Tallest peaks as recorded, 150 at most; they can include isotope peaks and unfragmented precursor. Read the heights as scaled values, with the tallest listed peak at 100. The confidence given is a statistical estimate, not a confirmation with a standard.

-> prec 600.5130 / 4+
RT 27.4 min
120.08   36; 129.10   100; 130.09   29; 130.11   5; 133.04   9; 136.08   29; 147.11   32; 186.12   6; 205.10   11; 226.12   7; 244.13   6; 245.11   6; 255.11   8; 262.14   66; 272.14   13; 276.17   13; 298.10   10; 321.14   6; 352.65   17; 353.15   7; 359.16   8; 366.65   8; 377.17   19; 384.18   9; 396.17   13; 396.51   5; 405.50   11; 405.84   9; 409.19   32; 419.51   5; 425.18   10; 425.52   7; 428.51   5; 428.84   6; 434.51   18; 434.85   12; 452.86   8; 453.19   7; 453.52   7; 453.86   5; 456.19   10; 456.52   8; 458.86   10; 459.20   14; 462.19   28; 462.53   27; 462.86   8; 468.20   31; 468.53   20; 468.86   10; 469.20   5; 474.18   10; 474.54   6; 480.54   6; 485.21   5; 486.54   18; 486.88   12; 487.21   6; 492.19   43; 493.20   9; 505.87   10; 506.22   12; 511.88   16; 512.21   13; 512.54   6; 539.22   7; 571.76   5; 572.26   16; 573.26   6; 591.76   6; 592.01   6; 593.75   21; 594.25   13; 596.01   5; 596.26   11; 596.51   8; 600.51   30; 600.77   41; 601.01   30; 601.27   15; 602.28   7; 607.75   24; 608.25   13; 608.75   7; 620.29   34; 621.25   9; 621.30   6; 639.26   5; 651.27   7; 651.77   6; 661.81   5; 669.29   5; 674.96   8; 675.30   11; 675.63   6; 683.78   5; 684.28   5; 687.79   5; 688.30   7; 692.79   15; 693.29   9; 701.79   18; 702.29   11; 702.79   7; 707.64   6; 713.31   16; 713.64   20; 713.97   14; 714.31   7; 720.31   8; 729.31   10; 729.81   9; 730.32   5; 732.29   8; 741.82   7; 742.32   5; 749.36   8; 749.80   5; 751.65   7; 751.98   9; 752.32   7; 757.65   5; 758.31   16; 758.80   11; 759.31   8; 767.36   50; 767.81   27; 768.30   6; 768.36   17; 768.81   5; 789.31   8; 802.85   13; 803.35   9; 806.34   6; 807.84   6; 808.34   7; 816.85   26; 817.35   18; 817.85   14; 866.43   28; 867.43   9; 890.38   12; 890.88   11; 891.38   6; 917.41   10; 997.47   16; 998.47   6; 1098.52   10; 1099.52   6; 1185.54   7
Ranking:
1) DRHYC(+57.02)GKC(+57.02)HSTMVFKDDDK: 0.99
Mods: carbamidomethylation on C5 and carbamidomethylation on C8
Calculated mass: 2398.0253 Da
Error: -1.0 ppm
Explained intensity: 74%
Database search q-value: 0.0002
Observed mass: 2398.023 Da
Fragment assignments:
- 147.11: y1
- 262.14: y2
- 377.17: y3
- 492.19: y4
- 620.29: y5
- 767.36: y6
- 384.18: y6++
- 866.43: y7
- 997.47: y8
- 1098.52: y9
- 1185.54: y10
- 661.81: y11++
- 741.82: y12++
- 571.76: y18++++
- 272.14: b2
- 409.19: b3
- 205.10: b3++
- 572.26: b4
- 732.29: b5
- 366.65: b5++
- 789.31: b6
- 917.41: b7
- 459.20: b7++
- 539.22: b8++
- 607.75: b9++
- 405.50: b9+++
- 651.27: b10++
- 434.51: b10+++
- 701.79: b11++
- 468.20: b11+++
- 511.88: b12+++
- 816.85: b13++
- 890.38: b14++
- 674.96: b16+++
- 713.31: b17+++
- 751.65: b18+++
- 129.10: y1-H2O
- 130.09: y1-NH3
- 244.13: y2-H2O
- 245.11: y2-NH3
- 359.16: y3-H2O
- 474.18: y4-H2O
- 602.28: y5-H2O
- 255.11: b2-NH3
- 692.79: b11-H2O++
- 758.31: b12-H2O++
- 807.84: b13-H2O++
- 808.34: b13-NH3++
- 596.01: p-H2O++++
- 596.26: p-NH3++++
- 600.51: p++++
- 186.12: int GK
- 276.17: int FK
- 298.10: int C(+57.02)H
- 506.22: int FKDD
- 120.08: imm F
- 133.04: imm C(cam)
- 136.08: imm Y
- 130.11: y1-H2O 13C
- 405.84: b9+++ 13C
- 434.85: b10+++ 13C
- 468.53: b11+++ 13C
- 468.86: b11+++ 13C2
- 469.20: b11+++ 13C3
- 493.20: y4 13C
- 512.21: b12+++ 13C
- 512.54: b12+++ 13C2
- 573.26: b4 13C
- 596.51: p-NH3++++ 13C
- 600.77: p++++ 13C
- 601.01: p++++ 13C2
- 601.27: p++++ 13C3
- 608.25: b9++ 13C
- 608.75: b9++ 13C2
- 621.30: y5 13C
- 651.77: b10++ 13C
- 675.30: b16+++ 13C
- 675.63: b16+++ 13C2
- 693.29: b11-H2O++ 13C
- 702.29: b11++ 13C
- 702.79: b11++ 13C2
- 713.64: b17+++ 13C
- 713.97: b17+++ 13C2
- 714.31: b17+++ 13C3
- 742.32: y12++ 13C
- 751.98: b18+++ 13C
- 752.32: b18+++ 13C2
- 768.36: y6 13C
- 817.35: b13++ 13C
- 817.85: b13++ 13C2
- 867.43: y7 13C
- 890.88: b14++ 13C
- 891.38: b14++ 13C2
- 998.47: y8 13C
- 1099.52: y9 13C

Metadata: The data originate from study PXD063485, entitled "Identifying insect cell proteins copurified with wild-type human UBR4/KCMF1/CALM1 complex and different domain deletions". Organism: Trichoplusia ni. The protein sample was treated with Asp-N for digestion. Instrument used: Orbitrap Exploris 480. Fragmentation used: HCD.